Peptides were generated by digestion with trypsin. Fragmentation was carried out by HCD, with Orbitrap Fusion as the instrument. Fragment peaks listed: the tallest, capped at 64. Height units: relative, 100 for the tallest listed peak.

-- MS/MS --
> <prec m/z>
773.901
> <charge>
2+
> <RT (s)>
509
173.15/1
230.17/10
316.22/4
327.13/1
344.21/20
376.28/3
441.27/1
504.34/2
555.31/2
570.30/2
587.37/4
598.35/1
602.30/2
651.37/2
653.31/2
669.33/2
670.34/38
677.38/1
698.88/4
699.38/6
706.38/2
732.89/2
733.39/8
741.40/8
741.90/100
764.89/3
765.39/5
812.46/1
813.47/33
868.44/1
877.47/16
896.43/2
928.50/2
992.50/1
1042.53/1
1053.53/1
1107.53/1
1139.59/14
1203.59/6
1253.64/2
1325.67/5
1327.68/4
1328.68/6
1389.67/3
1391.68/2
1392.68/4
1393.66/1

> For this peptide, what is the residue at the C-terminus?
Lysine [K].

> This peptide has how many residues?
Number of residues: 9.

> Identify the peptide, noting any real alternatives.
1. [TMT6plex]-NPNDPEM[Oxidation]QK[TMT6plex]: 99%

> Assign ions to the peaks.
{"376.28": "y1 +K[TMT6plex]", "504.34": "y2 +Q", "651.37": "y3 +M[Oxidation]", "877.47": "y5 +PE", "992.50": "y6 +D", "1203.59": "y8 +PN", "602.30": "y8^2+", "344.21": "b1 +[TMT6plex]-N", "441.27": "b2 +P", "555.31": "b3 +N", "670.34": "b4 +D", "896.43": "b6 +PE", "587.37": "y3-CH4SO", "813.47": "y5-CH4SO", "928.50": "y6-CH4SO", "1042.53": "y7-CH4SO", "1139.59": "y8-CH4SO", "570.30": "y8-CH4SO^2+", "653.31": "b4-NH3", "1107.53": "b8-CH4SO", "316.22": "a1", "868.44": "a6", "741.90": "precursor-CH4SO^2+", "764.89": "precursor-H2O^2+", "765.39": "precursor-NH3^2+", "327.13": "internal-PND", "230.17": "cleaved tag"}